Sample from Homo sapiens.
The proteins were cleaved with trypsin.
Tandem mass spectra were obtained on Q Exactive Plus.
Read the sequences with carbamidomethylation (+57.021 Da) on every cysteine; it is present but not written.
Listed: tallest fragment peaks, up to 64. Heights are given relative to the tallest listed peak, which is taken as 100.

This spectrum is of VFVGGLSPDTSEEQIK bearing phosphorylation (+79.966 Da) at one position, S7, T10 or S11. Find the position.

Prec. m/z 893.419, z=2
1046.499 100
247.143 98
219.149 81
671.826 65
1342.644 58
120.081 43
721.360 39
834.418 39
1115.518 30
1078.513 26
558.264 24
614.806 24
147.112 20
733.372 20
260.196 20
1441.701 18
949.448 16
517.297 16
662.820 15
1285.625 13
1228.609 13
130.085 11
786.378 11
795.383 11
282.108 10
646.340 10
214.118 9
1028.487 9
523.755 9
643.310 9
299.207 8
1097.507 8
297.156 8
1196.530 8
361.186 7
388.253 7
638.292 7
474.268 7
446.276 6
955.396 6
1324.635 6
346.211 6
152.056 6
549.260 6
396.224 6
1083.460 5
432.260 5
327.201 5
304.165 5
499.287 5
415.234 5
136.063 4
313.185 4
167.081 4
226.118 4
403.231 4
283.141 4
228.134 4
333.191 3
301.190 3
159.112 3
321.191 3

ion(s): y7 at 834.418, y8 at 949.448 and y9 at 1046.499 | fits: S7 | does not fit: T10. Ion evidence (y6 at 733.372, y7 at 834.418 and y9 at 1046.499) fits S7, not S11. VFVGGLS[Phospho]PDTSEEQIK, with S7 as the site.

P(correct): 0.99
Annotation: immonium F at 120.08, y1-NH3 at 130.09, y1 at 147.11, internal VGG at 214.12, a2 at 219.15, internal GGL at 228.13, b2 at 247.14, y2 at 260.20, internal FVG at 304.17, internal VGGL at 327.20, b3 at 346.21, internal FVGG at 361.19, y3 at 388.25, b4 at 403.23, y4-H2O at 499.29, y4 at 517.30, y9^2 at 523.76, y10-H3PO4^2 at 558.26, y11-H3PO4^2 at 614.81, y12-H3PO4^2 at 643.31, y5 at 646.34, y13-H3PO4^2 at 671.83, y14-H3PO4^2 at 721.36, y6 at 733.37, y7 at 834.42, y8 at 949.45, y9-H2O at 1028.49, y9 at 1046.50, y10-H3PO4 at 1115.52, y11-H3PO4 at 1228.61, y12-H3PO4 at 1285.63, y13-H3PO4 at 1342.64, y14-H3PO4 at 1441.70